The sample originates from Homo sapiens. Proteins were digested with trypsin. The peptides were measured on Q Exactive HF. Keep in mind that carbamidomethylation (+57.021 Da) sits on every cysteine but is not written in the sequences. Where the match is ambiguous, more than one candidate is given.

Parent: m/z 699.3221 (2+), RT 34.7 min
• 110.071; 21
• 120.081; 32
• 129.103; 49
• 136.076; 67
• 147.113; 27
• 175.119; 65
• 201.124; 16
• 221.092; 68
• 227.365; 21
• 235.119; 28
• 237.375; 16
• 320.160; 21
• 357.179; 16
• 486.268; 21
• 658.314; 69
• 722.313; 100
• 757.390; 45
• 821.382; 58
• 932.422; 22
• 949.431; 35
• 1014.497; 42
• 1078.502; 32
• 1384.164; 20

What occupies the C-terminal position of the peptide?
R, arginine.

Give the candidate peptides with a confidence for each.
YGVEQVGDM(+15.99)IDR
ID confidence: 0.99

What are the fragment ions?
y1 at 175.119; y6 at 722.313; y7 at 821.382; y8 at 949.431; b2 at 221.092; b3 at 320.160; y4-CH4SO at 486.268; y8-NH3 at 932.422; b6-H2O at 658.314; internal VEQ at 357.179; imm Y at 136.076

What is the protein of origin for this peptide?
Exocyst complex component 7 (EXOC7, Q9UPT5), residues 718 to 729.